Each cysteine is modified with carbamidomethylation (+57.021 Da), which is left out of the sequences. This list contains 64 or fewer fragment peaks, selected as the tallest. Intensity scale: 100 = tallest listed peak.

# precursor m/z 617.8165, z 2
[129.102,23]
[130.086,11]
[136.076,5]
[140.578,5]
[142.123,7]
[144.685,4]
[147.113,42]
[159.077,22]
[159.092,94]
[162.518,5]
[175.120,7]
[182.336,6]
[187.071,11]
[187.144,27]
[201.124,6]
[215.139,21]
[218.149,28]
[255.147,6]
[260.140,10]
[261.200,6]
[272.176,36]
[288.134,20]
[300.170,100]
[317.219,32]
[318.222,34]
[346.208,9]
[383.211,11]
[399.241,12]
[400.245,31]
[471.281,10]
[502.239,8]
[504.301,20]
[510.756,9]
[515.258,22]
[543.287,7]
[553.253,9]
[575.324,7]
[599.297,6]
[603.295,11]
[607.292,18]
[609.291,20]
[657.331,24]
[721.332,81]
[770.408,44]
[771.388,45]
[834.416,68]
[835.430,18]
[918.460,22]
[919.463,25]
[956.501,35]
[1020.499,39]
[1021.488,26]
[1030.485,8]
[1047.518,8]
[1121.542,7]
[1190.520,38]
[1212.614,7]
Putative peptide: LTWLNNM(ox)AQK
Confidence: almost certain
Other candidates: none in contention
Chemical formula: C54H87N15O16S | Theoretical neutral mass: 1233.6176 Da | Error: +0.7 ppm | Matched intensity: 42% | Backbone bonds with an ion: 7 of 9 | Neutral mass: 1233.618 Da
Fragment assignments:
ion	m/z
y1	147.113
y3	346.208
y5	607.292
y6	721.332
y7	834.416
y8	1020.499
y8(2+)	510.756
y9	1121.542
b2	215.139
y1-18	129.102
y1-17	130.086
y5-64	543.287
y6-64	657.331
y8-64	956.501
y8-17(2+)	502.239
b3-18	383.211
a2	187.144
imm(W)	159.092

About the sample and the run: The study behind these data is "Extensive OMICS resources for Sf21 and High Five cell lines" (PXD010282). Species listed for the study: Spodoptera frugiperda and Trichoplusia ni. Sample conditions: strain: High Five; material: cells; extract: tryptic peptides, high pH reversed-phase prefractionated; method: MaxQuant Andromeda peak list, HCD FTMS. The proteins were cleaved with trypsin. These are deconvoluted peaks, so an ion of higher charge, the precursor included, can appear at its 1+ m/z.